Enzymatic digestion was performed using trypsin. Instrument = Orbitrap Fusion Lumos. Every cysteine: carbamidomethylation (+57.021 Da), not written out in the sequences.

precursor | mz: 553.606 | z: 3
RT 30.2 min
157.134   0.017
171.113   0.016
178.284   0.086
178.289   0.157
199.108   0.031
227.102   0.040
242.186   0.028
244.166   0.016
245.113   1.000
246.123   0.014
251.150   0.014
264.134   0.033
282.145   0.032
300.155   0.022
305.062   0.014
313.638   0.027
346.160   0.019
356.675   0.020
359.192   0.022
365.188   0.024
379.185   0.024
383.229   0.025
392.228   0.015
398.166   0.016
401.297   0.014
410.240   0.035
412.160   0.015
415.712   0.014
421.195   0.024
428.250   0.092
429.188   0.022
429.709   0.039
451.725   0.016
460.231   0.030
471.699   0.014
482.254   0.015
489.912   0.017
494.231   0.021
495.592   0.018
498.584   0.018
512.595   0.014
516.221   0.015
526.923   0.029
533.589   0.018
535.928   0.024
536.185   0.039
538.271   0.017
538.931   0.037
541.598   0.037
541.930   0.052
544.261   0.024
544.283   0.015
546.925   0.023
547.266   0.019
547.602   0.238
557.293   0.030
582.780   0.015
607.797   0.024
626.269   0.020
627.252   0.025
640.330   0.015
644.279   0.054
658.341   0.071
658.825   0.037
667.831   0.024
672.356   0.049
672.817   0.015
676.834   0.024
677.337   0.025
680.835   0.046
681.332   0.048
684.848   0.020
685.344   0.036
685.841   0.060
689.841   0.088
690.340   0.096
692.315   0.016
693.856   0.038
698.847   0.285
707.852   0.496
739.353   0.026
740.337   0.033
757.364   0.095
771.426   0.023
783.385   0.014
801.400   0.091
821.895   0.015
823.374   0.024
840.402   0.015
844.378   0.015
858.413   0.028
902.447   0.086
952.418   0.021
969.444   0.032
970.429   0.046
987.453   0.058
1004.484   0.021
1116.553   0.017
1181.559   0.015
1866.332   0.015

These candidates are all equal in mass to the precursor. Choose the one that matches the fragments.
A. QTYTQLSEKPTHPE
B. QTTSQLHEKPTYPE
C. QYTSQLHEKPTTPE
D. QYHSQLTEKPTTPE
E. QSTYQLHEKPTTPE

D. Matched b and y ions stand at 3 for A, 3 for B, 10 for C, 17 for D and 10 for E.

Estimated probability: 99%
Ions assigned: y2+ +PE (245.113), y3+ +T (346.160), y5+ +PT (544.261), y6+ +K (672.356), y7+ +E (801.400), y8+ +T (902.447), y8++ (451.725), b3+ +QYH (429.188), b4+ +S (516.221), b5+ +Q (644.279), b6+ +L (757.364), b6++ (379.185), b7+ +T (858.413), b7++ (429.709), b8+ +E (987.453), b8++ (494.231), b12++ (707.852), y2-H2O+ (227.102), y7-H2O+ (783.385), b3-NH3+ (412.160), b5-H2O+ (626.269), b5-NH3+ (627.252), b5-H2O++ (313.638), b6-H2O+ (739.353), b6-NH3+ (740.337), b7-H2O+ (840.402), b7-NH3++ (421.195), b8-H2O+ (969.444), b8-NH3+ (970.429), b12-H2O++ (698.847), a2+ (264.134), precursor-H2O+++ (547.602), int PT-CO (171.113), int PT (199.108), int PTT-H2O (282.145), int PTT (300.155), int TEK (359.192), int KPTT (428.250)